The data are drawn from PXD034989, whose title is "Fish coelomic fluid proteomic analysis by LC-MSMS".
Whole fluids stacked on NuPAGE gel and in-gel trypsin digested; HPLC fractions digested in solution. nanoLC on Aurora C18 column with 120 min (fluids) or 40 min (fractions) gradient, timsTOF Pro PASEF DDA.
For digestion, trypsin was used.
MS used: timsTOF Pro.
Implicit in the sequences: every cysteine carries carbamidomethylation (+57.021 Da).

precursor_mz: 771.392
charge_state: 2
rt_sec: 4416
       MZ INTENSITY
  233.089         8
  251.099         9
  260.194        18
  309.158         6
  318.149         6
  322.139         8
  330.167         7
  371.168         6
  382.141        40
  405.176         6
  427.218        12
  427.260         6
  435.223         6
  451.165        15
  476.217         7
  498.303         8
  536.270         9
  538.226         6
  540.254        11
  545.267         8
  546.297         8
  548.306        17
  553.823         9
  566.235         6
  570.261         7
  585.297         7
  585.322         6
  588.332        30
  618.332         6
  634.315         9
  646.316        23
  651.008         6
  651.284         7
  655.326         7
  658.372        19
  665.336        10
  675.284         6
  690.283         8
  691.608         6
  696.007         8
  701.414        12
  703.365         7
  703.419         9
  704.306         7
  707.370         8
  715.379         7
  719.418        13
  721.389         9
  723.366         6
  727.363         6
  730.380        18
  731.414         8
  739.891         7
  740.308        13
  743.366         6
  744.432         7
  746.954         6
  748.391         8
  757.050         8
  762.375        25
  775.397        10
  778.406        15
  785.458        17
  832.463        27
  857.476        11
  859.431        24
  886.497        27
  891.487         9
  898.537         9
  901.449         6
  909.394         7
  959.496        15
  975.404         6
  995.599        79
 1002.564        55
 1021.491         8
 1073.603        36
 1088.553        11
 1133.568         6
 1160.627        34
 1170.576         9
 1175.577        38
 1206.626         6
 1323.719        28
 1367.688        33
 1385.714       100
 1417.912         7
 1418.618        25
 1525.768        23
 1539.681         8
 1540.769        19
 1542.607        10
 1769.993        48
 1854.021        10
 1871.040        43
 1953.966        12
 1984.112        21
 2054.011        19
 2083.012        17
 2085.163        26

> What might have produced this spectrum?
M(ox)AYSAGLMIDNVLK
Confidence in the match: confident

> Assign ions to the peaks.
y2 (260.19), y5 (588.33), y6 (701.41), y7 (832.46), y9 (1002.56), y10 (1073.60), y11 (1160.63), y12 (1323.72), b3 (382.14), b4-CH4SO (405.18), b4-H2O (451.17), b7-CH4SO (646.32), parent-H2O++ (762.38), internal AYS (322.14)
Likely interfering peptide: VETITGYLIEAQPLGGSRPAIK/3 at m/z 771.77, with y8 (785.46), y9 (898.54), y10 (995.60), y18 (1871.04), y19 (1984.11), y20 (2085.16)